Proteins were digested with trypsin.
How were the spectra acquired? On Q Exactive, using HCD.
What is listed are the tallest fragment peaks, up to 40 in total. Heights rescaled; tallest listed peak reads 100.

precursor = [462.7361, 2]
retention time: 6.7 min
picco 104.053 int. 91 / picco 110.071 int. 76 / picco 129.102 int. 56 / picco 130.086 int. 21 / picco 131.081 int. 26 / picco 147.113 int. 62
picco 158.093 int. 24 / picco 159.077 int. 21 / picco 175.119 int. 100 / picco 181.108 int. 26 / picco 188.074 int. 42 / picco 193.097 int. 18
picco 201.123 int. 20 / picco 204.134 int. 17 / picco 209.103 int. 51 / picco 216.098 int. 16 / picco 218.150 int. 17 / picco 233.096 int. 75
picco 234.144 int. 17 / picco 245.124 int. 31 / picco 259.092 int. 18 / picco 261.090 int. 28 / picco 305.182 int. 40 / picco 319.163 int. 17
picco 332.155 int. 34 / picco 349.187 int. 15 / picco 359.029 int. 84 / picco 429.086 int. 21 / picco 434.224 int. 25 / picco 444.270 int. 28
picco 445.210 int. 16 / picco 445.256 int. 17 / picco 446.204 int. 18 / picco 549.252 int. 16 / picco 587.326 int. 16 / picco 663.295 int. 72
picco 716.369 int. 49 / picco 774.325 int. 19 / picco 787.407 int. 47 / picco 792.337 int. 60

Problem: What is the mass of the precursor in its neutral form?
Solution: It is 923.458 Da, since (m/z − 1.00728) × 2 gives that value.

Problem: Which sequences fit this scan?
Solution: HAEAQAAAR
Match confidence: 0.99

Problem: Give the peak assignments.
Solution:
- 110.071: imm. H
- 158.093: y1-NH3
- 175.119: y1
- 181.108: a2
- 209.103: b2
- 587.326: y6
- 716.369: y7
- 787.407: y8

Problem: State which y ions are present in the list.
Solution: y1, y6, y7 and y8.